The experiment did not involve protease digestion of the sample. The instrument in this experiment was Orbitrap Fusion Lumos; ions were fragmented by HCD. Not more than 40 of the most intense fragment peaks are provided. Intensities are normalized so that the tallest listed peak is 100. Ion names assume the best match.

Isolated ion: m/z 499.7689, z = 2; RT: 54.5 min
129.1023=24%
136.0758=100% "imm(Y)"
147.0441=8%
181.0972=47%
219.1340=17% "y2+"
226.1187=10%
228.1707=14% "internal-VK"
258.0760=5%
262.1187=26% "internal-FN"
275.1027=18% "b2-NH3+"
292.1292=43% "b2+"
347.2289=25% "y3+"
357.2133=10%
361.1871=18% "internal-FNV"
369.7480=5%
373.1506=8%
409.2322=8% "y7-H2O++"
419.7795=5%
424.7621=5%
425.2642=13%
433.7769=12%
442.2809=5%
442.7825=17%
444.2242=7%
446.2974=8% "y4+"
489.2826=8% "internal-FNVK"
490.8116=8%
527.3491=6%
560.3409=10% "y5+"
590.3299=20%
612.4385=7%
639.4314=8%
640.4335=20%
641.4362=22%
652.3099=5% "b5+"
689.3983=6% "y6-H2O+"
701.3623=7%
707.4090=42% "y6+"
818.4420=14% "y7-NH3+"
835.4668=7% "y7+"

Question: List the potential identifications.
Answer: YQFNVKTV
ID confidence: 0.99

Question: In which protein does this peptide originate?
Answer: Receptor-type tyrosine-protein phosphatase beta (PTPRB, P23467), residues 1328 to 1335.

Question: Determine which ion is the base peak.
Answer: Identity of m/z 136.0758: imm(Y) - the immonium ion of tyrosine.